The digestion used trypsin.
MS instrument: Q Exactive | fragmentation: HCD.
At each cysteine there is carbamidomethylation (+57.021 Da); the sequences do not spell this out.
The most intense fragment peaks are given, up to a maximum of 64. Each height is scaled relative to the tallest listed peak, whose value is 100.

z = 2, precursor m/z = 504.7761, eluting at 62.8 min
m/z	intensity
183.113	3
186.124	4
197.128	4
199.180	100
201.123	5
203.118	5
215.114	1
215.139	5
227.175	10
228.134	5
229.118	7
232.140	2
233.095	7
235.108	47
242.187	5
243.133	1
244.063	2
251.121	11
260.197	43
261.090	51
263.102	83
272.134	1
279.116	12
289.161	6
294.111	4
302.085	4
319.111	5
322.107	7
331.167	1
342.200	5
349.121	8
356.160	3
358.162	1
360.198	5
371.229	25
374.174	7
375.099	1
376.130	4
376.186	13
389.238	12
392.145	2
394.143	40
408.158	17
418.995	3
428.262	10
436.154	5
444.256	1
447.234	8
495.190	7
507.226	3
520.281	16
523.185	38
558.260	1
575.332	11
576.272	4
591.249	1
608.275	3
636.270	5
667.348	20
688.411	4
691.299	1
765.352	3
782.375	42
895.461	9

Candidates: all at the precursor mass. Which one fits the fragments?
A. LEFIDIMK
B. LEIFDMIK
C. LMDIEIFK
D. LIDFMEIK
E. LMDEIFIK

The answer is D, LIDFMEIK. Matches among the b and y ions: 2 for A, 3 for B, 1 for C, 8 for D and 2 for E.

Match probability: 0.99
Fragment assignments:
260.20  y2 +IK
389.24  y3 +E
520.28  y4 +M
667.35  y5 +F
782.38  y6 +D
895.46  y7 +I
227.18  b2 +LI
342.20  b3 +D
242.19  y2-H2O
371.23  y3-H2O
765.35  y6-NH3
199.18  a2
374.17  internal-MEI
376.19  internal-IDF
394.14  internal-DFM
408.16  internal-FME
507.23  internal-IDFM
523.19  internal-DFME